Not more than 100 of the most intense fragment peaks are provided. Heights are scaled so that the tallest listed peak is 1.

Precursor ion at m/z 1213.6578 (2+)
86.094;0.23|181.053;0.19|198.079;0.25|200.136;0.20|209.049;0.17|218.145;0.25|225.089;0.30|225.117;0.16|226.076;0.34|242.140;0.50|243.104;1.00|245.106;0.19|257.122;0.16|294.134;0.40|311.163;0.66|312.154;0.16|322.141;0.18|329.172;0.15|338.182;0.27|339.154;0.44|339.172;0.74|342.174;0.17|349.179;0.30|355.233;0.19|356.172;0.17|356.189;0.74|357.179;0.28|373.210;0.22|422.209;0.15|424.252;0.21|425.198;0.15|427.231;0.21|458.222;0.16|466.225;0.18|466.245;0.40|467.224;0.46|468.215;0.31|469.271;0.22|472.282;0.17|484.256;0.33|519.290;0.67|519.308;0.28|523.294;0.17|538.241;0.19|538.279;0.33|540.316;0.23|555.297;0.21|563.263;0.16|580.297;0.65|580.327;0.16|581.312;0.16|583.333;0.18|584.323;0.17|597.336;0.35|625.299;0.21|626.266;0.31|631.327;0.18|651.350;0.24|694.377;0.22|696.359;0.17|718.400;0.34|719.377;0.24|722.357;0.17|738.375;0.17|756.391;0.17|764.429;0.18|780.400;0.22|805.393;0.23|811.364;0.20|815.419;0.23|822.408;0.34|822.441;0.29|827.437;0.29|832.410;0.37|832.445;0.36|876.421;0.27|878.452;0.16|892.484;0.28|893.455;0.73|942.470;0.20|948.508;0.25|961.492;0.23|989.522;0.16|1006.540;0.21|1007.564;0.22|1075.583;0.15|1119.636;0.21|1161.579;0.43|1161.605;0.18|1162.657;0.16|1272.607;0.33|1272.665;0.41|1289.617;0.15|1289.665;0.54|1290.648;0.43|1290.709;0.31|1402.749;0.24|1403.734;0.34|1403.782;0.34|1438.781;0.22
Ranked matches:
- QNIQLNQALIESLENAQGLMAK [fairly confident]
PTMs: none
Molecular formula: C103H176N30O35S
Calculated mass: 2425.2635 Da
Error: +15.5 ppm
Matched intensity: 29%
Cleavages seen: 10 of 21
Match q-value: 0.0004
Residues the ladder does not order: Q1-I3, N6-L9, S12-L13, A16-Q17, G18-K22
Interpreted peaks: 339.172 b3-NH3+ | 356.189 b3+ | 893.455 b8-NH3+ | 467.224 b4-NH3+ | 1290.648 y12+ | 466.245 b4-H2O+ | 832.445 y8+ | 597.336 b5+ | 718.400 y7+ | 822.408 b7-NH3+ | 1403.734 y13+ | 484.256 b4+ | 519.308 y5+ | 892.484 b8-H2O+ | 357.179 int. LEN | 338.182 b3-H2O+ | 961.492 y9+ | 815.419 y8-NH3+ | 1006.540 b9-NH3+ | 427.231 int. LNQA | 1119.636 b10-NH3+ | 1161.605 y11+ | 581.312 y11++

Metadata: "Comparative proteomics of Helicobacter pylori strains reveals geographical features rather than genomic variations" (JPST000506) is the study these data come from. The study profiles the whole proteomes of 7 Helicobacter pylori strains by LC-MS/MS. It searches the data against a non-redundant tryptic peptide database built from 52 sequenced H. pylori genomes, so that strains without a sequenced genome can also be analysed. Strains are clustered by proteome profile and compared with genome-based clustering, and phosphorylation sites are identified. Recorded for this sample: organism: Helicobacter pylori. The peptides result from digestion with trypsin.